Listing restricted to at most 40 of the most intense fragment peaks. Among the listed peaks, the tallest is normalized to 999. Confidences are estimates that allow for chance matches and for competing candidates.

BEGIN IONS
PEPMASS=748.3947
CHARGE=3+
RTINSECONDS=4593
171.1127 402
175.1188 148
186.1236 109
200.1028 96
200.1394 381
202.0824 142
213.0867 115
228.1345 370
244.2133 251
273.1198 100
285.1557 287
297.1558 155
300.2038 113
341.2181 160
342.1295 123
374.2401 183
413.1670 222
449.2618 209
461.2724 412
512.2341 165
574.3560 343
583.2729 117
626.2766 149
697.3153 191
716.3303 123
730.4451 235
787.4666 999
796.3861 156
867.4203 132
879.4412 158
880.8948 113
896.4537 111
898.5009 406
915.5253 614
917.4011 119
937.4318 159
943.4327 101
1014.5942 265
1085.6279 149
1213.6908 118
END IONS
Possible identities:
#1 GINPDEAVAYGAAVQGGVLSNIK	confident, 99%
Modified residues: none
Chemical formula: C98H159N27O33
Monoisotopic mass: 2242.1594 Da
Precursor mass error: +1.3 ppm
Backbone bonds with an ion: 15 of 22
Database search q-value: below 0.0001
Organism: Entamoeba histolytica
Precursor neutral mass: 2242.162 Da
Fragment ions: [(374.2401, "y3"), (461.2724, "y4"), (574.3560, "y5"), (730.4451, "y7"), (787.4666, "y8"), (915.5253, "y9"), (1014.5942, "y10"), (1085.6279, "y11"), (1213.6908, "y13"), (171.1127, "b2"), (285.1557, "b3"), (626.2766, "b6"), (697.3153, "b7"), (796.3861, "b8"), (867.4203, "b9"), (898.5009, "y9-NH3"), (449.2618, "y9-H2O^2"), (200.1028, "int(GAA)"), (200.1394, "int(IN-CO)"), (202.0824, "int(SN)"), (213.0867, "int(PD)"), (228.1345, "int(IN)"), (342.1295, "int(PDE)"), (413.1670, "int(PDEA)"), (512.2341, "int(PDEAV)"), (583.2729, "int(PDEAVA)")]

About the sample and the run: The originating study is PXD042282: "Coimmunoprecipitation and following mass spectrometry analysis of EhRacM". Material from Entamoeba histolytica HM-1:IMSS was analysed. Recorded for this sample: strain: HM-1:IMSS; material: trophozoites; genotype: HA-EhRacM overexpression; treatment: DSP crosslinking; medium: BIS medium; extract: anti-HA co-immunoprecipitation eluate. The protein sample was treated with trypsin for digestion. The instrument in this experiment was Orbitrap Fusion Lumos.